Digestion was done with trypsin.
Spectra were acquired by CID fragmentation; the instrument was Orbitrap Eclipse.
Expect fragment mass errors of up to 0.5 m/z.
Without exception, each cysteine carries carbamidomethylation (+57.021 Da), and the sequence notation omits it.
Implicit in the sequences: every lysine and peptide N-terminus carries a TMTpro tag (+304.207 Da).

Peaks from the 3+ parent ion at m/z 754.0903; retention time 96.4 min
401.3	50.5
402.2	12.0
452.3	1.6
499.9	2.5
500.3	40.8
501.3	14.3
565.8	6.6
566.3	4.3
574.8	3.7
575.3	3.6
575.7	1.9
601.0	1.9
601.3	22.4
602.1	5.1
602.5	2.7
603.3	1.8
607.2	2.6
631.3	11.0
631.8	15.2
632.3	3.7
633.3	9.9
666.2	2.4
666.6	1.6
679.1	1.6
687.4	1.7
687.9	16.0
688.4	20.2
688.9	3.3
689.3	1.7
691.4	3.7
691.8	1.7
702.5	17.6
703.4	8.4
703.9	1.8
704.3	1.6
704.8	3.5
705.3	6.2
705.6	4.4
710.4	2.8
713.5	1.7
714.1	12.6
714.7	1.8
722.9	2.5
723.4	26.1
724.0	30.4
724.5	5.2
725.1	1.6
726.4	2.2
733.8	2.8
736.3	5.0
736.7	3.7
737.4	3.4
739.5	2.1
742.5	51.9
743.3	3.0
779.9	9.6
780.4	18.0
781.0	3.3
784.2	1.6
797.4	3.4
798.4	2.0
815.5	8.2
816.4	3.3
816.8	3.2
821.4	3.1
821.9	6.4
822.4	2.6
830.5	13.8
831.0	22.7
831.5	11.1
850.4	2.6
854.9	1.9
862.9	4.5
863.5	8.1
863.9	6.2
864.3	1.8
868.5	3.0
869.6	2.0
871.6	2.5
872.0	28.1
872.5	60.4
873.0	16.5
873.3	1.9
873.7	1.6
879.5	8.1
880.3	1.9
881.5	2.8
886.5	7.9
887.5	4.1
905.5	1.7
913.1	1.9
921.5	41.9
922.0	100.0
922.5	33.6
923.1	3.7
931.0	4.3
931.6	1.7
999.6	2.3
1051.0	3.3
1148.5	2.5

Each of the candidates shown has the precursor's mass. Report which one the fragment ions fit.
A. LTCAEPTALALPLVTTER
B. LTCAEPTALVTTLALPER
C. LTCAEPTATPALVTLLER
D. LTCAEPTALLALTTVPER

Candidate D. Ion matches (b and y): 9 for A, 9 for B, 7 for C and 13 for D.

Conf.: 99%
Annotation: y3 +PER = 401.3; y4 +V = 500.3; y5 +T = 601.3; y6 +T = 702.5; y7 +L = 815.5; y8 +A = 886.5; y9 +L = 999.6; y16++ = 871.6; y17++ +T = 922.0; b5 = 879.5; b8 +PTA = 1148.5; b9++ +L = 631.3; b10++ +L = 688.4; b11++ +A = 723.4; b12++ +L = 780.4; b13++ +T = 831.0; y8-H2O = 868.5; y3 M+1 = 402.2; y4 M+1 = 501.3; y6 M+1 = 703.4; y7 M+1 = 816.4; y8-H2O M+1 = 869.6; y8 M+1 = 887.5